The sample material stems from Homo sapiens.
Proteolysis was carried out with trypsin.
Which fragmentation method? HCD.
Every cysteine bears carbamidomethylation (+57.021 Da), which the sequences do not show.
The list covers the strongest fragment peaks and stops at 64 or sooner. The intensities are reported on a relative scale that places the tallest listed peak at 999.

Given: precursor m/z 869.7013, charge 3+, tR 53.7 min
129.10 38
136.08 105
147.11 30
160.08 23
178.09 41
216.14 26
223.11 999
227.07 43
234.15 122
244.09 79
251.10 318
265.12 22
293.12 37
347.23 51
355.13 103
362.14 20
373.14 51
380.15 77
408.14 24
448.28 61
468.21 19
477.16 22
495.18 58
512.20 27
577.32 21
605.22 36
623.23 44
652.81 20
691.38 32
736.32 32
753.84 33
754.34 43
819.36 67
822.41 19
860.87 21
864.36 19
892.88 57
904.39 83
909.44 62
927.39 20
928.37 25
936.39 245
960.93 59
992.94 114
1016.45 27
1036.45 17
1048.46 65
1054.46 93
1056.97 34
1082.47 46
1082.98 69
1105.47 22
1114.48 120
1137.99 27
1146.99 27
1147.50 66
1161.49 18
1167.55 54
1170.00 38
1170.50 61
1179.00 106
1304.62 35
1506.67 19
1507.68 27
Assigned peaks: 147.11 [y1] | 234.15 [y2] | 347.23 [y3] | 448.28 [y4] | 577.32 [y5] | 892.88 [y15++] | 936.39 [y16++] | 992.94 [y17++] | 1056.97 [y18++] | 1114.48 [y19++] | 1179.00 [y20++] | 251.10 [b2] | 380.15 [b3] | 495.18 [b4] | 623.23 [b5] | 736.32 [b6] | 129.10 [y1-H2O] | 216.14 [y2-H2O] | 927.39 [y16-H2O++] | 1048.46 [y18-NH3++] | 1105.47 [y19-H2O++] | 1170.00 [y20-H2O++] | 1170.50 [y20-NH3++] | 362.14 [b3-H2O] | 477.16 [b4-H2O] | 605.22 [b5-H2O] | 223.11 [a2] | 244.09 [DQ internal] | 265.12 [YE-CO internal] | 293.12 [YE internal] | 355.13 [EDQ-H2O internal] | 373.14 [EDQ internal] | 408.14 [YED internal] | 136.08 [Imm-Y]
Candidate sequences:
- SYEDQLSMMSDHLCSMN[Deamidated]ETLSK: high
Modifications: deamidation on N17 | Formula: C105H167N27O42S4 | Calculated mass: 2606.0645 Da | Precursor mass error: +6.7 ppm | Bond coverage: 11 of 21 | Measured neutral mass: 2606.082 Da | Stretches of unproven order: S1-Y2, M8-N17